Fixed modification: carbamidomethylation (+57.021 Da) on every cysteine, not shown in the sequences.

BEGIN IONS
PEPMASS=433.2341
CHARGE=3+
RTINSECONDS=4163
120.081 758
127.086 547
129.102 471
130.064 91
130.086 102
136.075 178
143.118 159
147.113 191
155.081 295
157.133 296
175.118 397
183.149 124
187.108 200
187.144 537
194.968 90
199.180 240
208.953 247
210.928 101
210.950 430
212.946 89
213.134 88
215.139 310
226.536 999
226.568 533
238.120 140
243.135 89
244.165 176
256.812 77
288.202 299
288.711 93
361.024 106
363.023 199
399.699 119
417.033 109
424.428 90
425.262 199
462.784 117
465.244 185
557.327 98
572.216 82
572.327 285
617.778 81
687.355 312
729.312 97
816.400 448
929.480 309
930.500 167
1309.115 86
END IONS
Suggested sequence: GPTLLEDFHLR (99%)
Modifications: none | Error: -1.7 ppm | Explained intensity: 38% | Measured neutral mass: 1296.680 Da | Order not shown by the fragments: G1-P2, T3-L4
Assigned peaks:
120.081  immonium F
127.086  a2
155.081  b2
175.118  y1
213.134  y3++
238.120  b3-H2O
288.202  y2
399.699  y6-H2O++
425.262  y3
465.244  y7++
572.327  y4
687.355  y5
816.400  y6
929.480  y7

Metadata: Sample conditions: material: tomb wall material. Protein digestion was performed with trypsin. The instrument in this experiment was Orbitrap Exploris 480.